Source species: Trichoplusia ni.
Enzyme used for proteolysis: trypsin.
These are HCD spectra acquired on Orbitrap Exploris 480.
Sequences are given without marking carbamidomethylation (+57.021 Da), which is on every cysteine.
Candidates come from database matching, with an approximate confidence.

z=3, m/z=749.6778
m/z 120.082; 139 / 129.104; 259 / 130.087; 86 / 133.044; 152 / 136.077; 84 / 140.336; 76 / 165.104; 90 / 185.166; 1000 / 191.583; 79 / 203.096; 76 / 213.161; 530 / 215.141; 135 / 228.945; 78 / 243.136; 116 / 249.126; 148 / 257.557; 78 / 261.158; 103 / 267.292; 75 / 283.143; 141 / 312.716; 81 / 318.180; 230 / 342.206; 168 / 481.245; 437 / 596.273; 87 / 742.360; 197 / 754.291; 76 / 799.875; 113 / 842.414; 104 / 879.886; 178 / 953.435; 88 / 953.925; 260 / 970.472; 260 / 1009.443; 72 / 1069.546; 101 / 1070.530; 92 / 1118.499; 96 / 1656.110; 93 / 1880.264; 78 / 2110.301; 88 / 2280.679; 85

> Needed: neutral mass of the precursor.
M = (m/z − 1.00728) × 3 = 2246.012 Da.

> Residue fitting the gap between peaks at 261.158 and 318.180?
The step is 57.022; glycine (G) has residue mass 57.021 and matches it.

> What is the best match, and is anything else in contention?
* VLEFCDGGYHVQFVDYGNK - 99%

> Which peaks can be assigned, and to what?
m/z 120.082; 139 immonium F / 129.104; 259 y1-H2O / 130.087; 86 y1-NH3 / 133.044; 152 immonium C(cam) / 136.077; 84 immonium Y / 140.336; 76 n/a / 165.104; 90 n/a / 185.166; 1000 a2 / 191.583; 79 n/a / 203.096; 76 n/a / 213.161; 530 b2 / 215.141; 135 LE-CO internal / 228.945; 78 n/a / 243.136; 116 LE internal / 249.126; 148 n/a / 257.557; 78 n/a / 261.158; 103 y2 / 267.292; 75 n/a / 283.143; 141 n/a / 312.716; 81 n/a / 318.180; 230 y3 / 342.206; 168 b3 / 481.245; 437 y4 / 596.273; 87 y5 / 742.360; 197 y13++ / 754.291; 76 n/a / 799.875; 113 y14++ / 842.414; 104 y7 / 879.886; 178 y15++ / 953.435; 88 n/a / 953.925; 260 n/a / 970.472; 260 y8 / 1009.443; 72 y17-NH3++ / 1069.546; 101 y9 / 1070.530; 92 n/a / 1118.499; 96 n/a / 1656.110; 93 n/a / 1880.264; 78 n/a / 2110.301; 88 n/a / 2280.679; 85 n/a

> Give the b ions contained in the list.
b2 and b3.

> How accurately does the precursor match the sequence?
Using the theoretical m/z of 749.6774, one obtains an error of +0.6 ppm.